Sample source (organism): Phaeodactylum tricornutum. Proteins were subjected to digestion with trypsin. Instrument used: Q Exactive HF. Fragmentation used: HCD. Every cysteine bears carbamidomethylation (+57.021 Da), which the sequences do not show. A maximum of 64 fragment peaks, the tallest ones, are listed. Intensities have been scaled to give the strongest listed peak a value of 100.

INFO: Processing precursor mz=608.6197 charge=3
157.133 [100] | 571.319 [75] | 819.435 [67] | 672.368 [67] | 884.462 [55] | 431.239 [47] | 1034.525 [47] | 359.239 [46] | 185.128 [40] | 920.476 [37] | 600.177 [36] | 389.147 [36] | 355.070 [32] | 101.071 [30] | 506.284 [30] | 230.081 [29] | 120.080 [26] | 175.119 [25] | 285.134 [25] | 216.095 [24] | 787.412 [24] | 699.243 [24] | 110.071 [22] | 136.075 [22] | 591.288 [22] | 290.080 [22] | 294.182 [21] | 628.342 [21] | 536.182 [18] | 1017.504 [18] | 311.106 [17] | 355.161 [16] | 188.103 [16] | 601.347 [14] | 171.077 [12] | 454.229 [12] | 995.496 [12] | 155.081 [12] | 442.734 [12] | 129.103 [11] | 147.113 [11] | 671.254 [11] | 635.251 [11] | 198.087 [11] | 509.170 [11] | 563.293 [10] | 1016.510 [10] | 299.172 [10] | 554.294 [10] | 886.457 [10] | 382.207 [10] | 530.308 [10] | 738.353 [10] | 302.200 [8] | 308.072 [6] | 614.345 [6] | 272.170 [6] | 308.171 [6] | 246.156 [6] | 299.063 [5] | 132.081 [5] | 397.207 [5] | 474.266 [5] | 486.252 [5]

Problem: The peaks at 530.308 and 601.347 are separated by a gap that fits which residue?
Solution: A difference of 71.039 is observed; it matches alanine (A), residue mass 71.037.

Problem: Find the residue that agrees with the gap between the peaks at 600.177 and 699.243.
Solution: The separation is 99.066, consistent with valine (V) at residue mass 99.068.

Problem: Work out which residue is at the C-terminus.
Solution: That is lysine (K).

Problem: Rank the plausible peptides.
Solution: {"YM(+15.99)CEVLQPGEAVHFK": "firm"}

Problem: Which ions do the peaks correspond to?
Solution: [(147.113, "y1"), (294.182, "y2"), (431.239, "y3"), (530.308, "y4"), (601.347, "y5"), (787.412, "y7"), (884.462, "y8"), (442.734, "y8(2+)"), (311.106, "b2"), (600.177, "b4"), (699.243, "b5"), (129.103, "y1-H2O"), (995.496, "y9-NH3"), (536.182, "b4-CH4SO"), (635.251, "b5-CH4SO"), (671.254, "a5"), (308.171, "internal-AVH"), (355.161, "internal-PGEA"), (389.147, "internal-CEV"), (454.229, "internal-PGEAV"), (591.288, "internal-PGEAVH"), (101.071, "imm(Q)"), (110.071, "imm(H)"), (120.080, "imm(F)"), (136.075, "imm(Y)")]